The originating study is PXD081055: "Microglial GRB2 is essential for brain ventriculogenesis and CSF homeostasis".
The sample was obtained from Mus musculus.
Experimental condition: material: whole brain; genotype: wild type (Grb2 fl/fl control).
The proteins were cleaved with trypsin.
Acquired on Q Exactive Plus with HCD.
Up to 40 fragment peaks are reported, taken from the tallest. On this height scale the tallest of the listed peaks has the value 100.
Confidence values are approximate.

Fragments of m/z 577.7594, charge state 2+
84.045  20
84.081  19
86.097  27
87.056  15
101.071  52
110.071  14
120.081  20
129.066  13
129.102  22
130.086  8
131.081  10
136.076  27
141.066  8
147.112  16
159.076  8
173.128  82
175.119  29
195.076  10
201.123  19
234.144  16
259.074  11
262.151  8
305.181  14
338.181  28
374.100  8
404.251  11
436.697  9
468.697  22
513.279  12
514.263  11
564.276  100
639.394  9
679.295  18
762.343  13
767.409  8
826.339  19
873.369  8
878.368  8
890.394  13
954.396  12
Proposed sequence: SLQM[+15.9949]DPEYR - very high
Mods: oxidation on M4
Explained intensity: 60%
Cleavages seen: 5 of 8
Specificity: one end was not made by the enzyme
Ions assigned:
564.276	y4
173.128	a2
101.071	imm. Q
175.119	y1
338.181	y2
86.097	imm. L/I
136.076	imm. Y
468.697	y7-18^2
84.045	imm. E-18
826.339	y6
201.123	b2
762.343	y6-64
890.394	y7-64
954.396	y7